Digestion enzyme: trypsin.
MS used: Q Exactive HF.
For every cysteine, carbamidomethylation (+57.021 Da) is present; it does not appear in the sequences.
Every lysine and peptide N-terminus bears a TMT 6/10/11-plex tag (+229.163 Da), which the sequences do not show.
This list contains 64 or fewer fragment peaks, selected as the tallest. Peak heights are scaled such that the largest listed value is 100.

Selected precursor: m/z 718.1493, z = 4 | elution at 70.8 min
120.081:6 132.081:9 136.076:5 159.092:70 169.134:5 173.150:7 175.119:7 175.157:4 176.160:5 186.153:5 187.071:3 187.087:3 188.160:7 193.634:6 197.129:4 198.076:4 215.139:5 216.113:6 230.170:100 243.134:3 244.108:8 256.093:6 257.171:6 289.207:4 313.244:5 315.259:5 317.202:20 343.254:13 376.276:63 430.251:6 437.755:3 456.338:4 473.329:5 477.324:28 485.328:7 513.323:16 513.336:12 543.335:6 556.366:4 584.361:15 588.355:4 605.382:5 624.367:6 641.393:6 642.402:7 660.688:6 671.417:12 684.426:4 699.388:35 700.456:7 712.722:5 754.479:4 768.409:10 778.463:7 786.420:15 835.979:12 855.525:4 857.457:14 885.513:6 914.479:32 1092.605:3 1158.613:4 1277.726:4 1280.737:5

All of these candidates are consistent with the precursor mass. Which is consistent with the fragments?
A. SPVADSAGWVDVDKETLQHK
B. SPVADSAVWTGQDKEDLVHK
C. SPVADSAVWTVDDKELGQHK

A, that is, SPVADSAGWVDVDKETLQHK.

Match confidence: 99%
Interpreted peaks: intact tag 230.170, Imm-W 159.092, y1+ 376.276, b5+ 699.388, b8+ 914.479, b1+ 317.202, b3+ 513.323, b4+ 584.361, b6+ 786.420, b7+ 857.457, y7++ 671.417, y10++ 835.979, y2+ 513.336, b6-H2O+ 768.409, internal GW 244.108, a3+ 485.328, y9++ 778.463, internal GW-CO 216.113, y3-NH3+ 624.367, y11++ 885.513, y2++ 257.171, y3+ 641.393, internal TL 215.139, internal PV-CO 169.134, a1+ 289.207, y4+ 754.479, internal PV 197.129, a4+ 556.366, y5+ 855.525, internal KET 588.355, internal AD 187.071